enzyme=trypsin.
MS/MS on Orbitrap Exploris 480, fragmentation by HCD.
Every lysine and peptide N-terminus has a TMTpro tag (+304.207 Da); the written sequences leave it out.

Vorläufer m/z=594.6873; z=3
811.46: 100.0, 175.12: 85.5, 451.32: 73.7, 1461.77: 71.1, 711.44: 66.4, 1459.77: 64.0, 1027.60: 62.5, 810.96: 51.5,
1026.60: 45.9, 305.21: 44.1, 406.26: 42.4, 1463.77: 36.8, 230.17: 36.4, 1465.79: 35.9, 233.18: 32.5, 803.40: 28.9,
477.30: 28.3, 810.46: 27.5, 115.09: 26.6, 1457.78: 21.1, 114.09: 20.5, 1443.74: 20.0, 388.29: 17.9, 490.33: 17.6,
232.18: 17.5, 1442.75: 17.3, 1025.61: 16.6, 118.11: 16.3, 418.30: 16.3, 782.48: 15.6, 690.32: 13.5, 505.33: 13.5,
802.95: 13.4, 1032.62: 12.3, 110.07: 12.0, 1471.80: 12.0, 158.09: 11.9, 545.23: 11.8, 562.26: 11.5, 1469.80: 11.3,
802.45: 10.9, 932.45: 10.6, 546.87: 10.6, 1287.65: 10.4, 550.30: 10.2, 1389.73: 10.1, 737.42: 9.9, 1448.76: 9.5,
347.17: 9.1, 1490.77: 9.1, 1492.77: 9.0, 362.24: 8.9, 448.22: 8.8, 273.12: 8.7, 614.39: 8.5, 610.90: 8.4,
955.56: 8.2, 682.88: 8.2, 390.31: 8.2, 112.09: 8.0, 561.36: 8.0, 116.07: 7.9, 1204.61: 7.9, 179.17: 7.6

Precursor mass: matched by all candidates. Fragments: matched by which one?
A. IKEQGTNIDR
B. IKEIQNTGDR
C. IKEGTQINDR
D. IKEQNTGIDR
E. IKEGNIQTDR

Best fit: B
b and y ions with a match: 6 for A, 12 for B, 6 for C, 6 for D and 6 for E.

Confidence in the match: 99%
Fragment annotation: 175.12 = y(1)+, 305.21 = whole tag, 803.40 = y(7)+, 490.33 = b(3)++, 418.30 = b(1)+, 690.32 = y(6)+, 158.09 = y(1)-NH3+, 545.23 = y(5)-NH3+, 562.26 = y(5)+, 932.45 = y(8)+, 546.87 = b(4)++, 347.17 = y(3)+, 448.22 = y(4)+, 273.12 = y(2)-NH3+, 610.90 = b(5)++, 682.88 = y(9)++, 390.31 = a(1)+, 112.09 = imm. R-NH3